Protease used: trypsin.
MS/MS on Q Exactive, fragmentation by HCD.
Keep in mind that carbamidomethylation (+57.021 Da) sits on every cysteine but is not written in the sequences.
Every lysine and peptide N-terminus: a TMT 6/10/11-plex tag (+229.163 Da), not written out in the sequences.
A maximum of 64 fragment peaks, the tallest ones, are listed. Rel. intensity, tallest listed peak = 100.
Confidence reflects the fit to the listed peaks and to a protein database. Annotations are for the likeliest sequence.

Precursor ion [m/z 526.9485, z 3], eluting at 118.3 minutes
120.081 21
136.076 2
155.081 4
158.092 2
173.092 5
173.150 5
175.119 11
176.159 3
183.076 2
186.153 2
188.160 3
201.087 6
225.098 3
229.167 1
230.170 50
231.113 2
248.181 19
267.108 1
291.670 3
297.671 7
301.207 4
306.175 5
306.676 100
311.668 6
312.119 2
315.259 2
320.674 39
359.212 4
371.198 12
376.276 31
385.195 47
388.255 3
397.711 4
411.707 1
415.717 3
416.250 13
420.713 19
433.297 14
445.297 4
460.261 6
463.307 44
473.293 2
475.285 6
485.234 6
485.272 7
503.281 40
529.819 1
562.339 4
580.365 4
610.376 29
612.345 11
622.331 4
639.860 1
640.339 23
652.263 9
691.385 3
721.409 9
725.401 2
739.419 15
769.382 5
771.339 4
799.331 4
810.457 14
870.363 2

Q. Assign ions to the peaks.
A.
imm. F: 120.081
internal-EA-CO: 173.092
internal-EA-H2O: 183.076
internal-EA: 201.087
internal-SH: 225.098
tag ion: 230.170
internal-HE: 267.108
b(3)-H2O²⁺: 311.668
b(3)²⁺: 320.674
y(1): 376.276
b(4)²⁺: 385.195
a(1): 388.255
b(5)-H2O²⁺: 411.707
b(1): 416.250
b(5)²⁺: 420.713
y(2)-H2O: 445.297
y(2): 463.307
a(2): 475.285
b(6)²⁺: 485.234
b(2)-H2O: 485.272
b(2): 503.281
y(3): 610.376
a(3): 612.345
b(3)-H2O: 622.331
b(3): 640.339
y(4)-H2O: 721.409
y(4): 739.419
b(4): 769.382
y(5): 810.457

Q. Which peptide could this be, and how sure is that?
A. WSHEAEFSK
Probability: 0.99

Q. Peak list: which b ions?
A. b1, b2, b3, b4, b5 and b6.

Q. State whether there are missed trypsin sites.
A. None present.

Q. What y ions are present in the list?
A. y1, y2, y3, y4 and y5.